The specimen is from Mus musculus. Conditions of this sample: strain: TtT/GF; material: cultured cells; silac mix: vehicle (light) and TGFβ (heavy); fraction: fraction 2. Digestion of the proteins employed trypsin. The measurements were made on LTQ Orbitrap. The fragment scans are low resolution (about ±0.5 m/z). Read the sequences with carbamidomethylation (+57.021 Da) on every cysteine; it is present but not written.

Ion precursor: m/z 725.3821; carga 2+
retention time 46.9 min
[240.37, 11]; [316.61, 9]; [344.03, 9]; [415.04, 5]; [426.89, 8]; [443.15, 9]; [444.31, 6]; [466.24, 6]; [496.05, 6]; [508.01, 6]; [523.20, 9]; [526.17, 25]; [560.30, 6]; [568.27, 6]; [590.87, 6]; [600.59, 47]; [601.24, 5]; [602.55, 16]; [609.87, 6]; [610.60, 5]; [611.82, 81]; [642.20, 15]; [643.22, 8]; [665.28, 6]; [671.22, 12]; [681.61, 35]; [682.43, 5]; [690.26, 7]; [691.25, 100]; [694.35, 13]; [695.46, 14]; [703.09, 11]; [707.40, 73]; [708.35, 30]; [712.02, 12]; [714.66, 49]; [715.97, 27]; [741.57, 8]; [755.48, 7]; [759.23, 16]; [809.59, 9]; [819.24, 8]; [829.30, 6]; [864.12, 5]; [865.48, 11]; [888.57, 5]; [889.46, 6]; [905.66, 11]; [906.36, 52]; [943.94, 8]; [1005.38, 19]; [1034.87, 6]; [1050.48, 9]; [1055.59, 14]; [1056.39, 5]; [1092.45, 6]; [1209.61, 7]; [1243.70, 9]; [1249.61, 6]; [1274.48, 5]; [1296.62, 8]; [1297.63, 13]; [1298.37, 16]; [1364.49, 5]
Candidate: SLDEVSQPAQELK(+6) (prob. 0.99)
Chemical formula: C55[13C]6H102N16O24
Theoretical neutral mass: 1448.7454 Da
Precursor mass error: +2.9 ppm
Share of listed intensity explained: 32%
Cleavages seen: 9 of 12
Neutral mass: 1448.750 Da
Residues whose order the peaks leave open: D3-E4, P8-A9, E11-L12
Identified fragments: 523.20 (y4), 691.25 (y6), 819.24 (y7), 906.36 (y8), 1005.38 (y9), 1249.61 (y11), 681.61 (y12²⁺), 759.23 (b7), 1055.59 (b10), 1297.63 (b12), 888.57 (y8-H2O), 889.46 (y8-NH3), 426.89 (b4-H2O), 526.17 (b5-H2O)